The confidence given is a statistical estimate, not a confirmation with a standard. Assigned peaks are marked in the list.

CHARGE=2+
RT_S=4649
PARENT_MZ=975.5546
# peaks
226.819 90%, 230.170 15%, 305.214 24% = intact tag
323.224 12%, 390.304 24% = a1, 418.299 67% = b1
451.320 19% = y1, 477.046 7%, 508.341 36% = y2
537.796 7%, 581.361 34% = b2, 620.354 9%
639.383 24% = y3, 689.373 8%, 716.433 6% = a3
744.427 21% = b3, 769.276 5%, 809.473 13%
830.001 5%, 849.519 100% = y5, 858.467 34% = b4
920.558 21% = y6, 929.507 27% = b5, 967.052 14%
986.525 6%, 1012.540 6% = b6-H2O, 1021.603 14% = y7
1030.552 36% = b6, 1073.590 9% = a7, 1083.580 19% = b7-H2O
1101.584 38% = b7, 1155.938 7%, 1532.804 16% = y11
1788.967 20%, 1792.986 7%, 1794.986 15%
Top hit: (tmtpro)-IYYNATAPLMGK(tmtpro), probability 0.99
Elemental formula: C78[13C]14H146N16[15N]4O23S
Calculated mass: 1949.0942 Da
Intensity explained: 71%
Measured neutral mass: 1949.095 Da
Order taken from the database: P8-L9

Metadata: Proteolysis was carried out with trypsin. Instrument used: Orbitrap Fusion Lumos.